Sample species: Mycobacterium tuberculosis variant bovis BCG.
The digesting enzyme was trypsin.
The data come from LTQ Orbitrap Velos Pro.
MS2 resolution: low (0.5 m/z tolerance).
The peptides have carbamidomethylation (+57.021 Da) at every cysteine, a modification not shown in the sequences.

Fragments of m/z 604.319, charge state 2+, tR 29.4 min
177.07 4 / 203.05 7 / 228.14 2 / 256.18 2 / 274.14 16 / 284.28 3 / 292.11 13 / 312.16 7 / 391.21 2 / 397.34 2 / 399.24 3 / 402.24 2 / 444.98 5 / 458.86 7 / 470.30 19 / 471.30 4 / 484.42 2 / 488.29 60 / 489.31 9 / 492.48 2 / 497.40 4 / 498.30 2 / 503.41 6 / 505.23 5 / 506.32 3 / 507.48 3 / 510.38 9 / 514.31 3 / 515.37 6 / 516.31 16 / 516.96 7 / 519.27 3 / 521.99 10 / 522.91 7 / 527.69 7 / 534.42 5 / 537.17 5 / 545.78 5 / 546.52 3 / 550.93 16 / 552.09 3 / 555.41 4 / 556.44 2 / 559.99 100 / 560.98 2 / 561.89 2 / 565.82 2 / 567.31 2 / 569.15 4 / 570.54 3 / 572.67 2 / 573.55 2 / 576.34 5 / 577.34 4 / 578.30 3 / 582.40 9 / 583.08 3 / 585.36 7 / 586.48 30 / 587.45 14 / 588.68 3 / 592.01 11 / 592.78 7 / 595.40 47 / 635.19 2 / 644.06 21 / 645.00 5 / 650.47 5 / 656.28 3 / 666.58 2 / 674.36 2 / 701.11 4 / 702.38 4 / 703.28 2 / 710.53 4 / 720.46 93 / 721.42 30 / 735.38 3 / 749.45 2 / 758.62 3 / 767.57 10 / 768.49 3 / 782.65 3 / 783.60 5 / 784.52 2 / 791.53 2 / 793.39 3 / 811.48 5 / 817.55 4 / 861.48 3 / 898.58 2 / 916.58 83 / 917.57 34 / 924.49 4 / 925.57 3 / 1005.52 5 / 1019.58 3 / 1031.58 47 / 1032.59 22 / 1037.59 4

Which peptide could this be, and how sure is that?
GILLHADPVDSA
ID confidence: 99%
Lower-ranked matches: none

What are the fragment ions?
177.07 [y2] | 256.18 [a3] | 274.14 [y3-18] | 284.28 [b3] | 292.11 [y3] | 391.21 [y4] | 397.34 [b4] | 470.30 [y5-18] | 471.30 [y5-18 iso1] | 488.29 [y5] | 489.31 [y5 iso1] | 510.38 [y10-18^2+] | 516.31 [b5-18 or b10^2+] | 534.42 [b5] | 559.99 [b11^2+] | 585.36 [y6-18] | 595.40 [parent-18^2+] | 656.28 [y7-18] | 674.36 [y7] | 702.38 [b7-18] | 703.28 [b7-18 iso1] | 720.46 [b7] | 721.42 [b7 iso1] | 793.39 [y8-18] | 811.48 [y8] | 817.55 [b8] | 898.58 [b9-18] | 916.58 [b9] | 917.57 [b9 iso1] | 924.49 [y9] | 1019.58 [y10-18] | 1031.58 [b10] | 1032.59 [b10 iso1] | 1037.59 [y10]

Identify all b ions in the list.
b3, b4, b5, b7, b8, b9, b10 and b11.

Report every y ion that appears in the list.
y2, y3, y4, y5, y7, y8, y9 and y10.

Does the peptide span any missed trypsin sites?
It has none.

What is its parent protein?
Ribonuclease E (rne, P71905), residues 756 to 767.